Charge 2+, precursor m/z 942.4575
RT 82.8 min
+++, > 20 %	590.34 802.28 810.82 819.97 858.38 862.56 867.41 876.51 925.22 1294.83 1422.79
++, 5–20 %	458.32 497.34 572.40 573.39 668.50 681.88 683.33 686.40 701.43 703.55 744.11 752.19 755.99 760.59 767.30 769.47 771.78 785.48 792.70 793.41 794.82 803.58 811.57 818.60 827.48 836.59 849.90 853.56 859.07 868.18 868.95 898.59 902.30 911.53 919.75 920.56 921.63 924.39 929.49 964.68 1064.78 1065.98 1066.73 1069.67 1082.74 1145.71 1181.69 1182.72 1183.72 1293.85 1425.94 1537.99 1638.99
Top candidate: TEDINQTK[Label:13C(6)15N(2)]QDIQDTLN
Match confidence: near certain
Formula: C70[13C]6H126N20[15N]2O33; Calculated monoisotopic mass: 1882.9000 Da; Mass error: +0.3 ppm; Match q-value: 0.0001; Residues whose order the peaks leave open: T1-E2, D3-I4, N5-Q6, K8-Q9
Assigned peaks: 876.51 b15++ | 1294.83 b11 | 819.97 b14++ | 802.28 b7 | 1422.79 b12 | 590.34 y5 | 1181.69 b10 | 1183.72 y10 | 1182.72 b10 13C | 572.40 y5-H2O | 769.47 b13++ | 1082.74 y9 | 785.48 b7-NH3 | 818.60 y7 or y14-H2O++ | 1425.94 y12 | 1293.85 y11-H2O | 683.33 b6-H2O | 929.49 y8-NH3 | 1638.99 b14 | 920.56 b8-H2O | 703.55 y6 | 1066.73 b9 | 701.43 b6 | 827.48 y14++ | 686.40 y6-NH3

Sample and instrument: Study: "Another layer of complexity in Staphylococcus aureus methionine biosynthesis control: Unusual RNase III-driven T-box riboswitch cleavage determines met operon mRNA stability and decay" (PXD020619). The sample comes from Staphylococcus aureus subsp. aureus str. Newman. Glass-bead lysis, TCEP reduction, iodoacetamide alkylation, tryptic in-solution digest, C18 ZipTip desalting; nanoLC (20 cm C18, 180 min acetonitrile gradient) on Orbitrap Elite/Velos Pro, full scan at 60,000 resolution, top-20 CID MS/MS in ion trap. Protease used: trypsin. The spectra were recorded with CID fragmentation. Fragment masses are of low resolution, good to about 0.5 m/z.